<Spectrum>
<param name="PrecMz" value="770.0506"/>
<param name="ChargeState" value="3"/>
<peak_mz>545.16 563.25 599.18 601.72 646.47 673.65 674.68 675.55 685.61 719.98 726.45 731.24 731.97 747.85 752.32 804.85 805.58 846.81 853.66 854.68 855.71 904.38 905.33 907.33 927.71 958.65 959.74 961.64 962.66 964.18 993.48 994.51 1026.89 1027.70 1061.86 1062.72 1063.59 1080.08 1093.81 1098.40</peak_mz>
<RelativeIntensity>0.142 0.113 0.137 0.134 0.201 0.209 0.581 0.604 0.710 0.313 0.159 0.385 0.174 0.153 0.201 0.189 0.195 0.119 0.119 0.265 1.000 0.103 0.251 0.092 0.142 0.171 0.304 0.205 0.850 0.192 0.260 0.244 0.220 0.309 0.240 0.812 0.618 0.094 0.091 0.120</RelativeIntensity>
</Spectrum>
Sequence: LAAEDVTFIGPDTHAIQAMGDK[Label:13C(6)15N(2)] [0.90]
Modified residues: a heavy SILAC label on K22
Formula: C94[13C]6H158N24[15N]2O34S
Monoisotopic mass: 2307.1296 Da
Error: +0.1 ppm
Intensity explained: 43%
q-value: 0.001
Protein: Propionyl-CoA carboxylase alpha chain, mitochondrial (Pcca, Q91ZA3)
Residues: 152-173
Protein's organism: Mus musculus
Precursor neutral mass: 2307.130 Da
Residues the ladder does not order: P11-K22
Fragment matches: 855.71 (y16++), 962.66 (y18++), 1062.72 (y20++), 674.68 (y13++), 731.24 (y14++), 905.33 (y17++), 1026.89 (y19++), 752.32 (y7-H2O), 646.47 (y12++), 804.85 (y15++), 599.18 (b6), 1098.40 (y21++)

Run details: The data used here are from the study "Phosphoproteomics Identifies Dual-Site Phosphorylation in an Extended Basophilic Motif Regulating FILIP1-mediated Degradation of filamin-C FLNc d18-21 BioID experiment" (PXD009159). Species: Mus musculus. Conditions of this sample: strain: C2; material: myotubes; treatment: electrical pulse stimulation 4 h; time: differentiation day 4; extract: streptavidin pull-down of biotinylated proteins; mixed conditions: BirA* control, BirA*-FLNc d18-21 with biotin, BirA*-FLNc d18-21 without biotin. Protein digestion was performed with trypsin. Mass spectrometer: LTQ Orbitrap Elite. Fragments were measured at unit resolution, so match them within 0.5 m/z.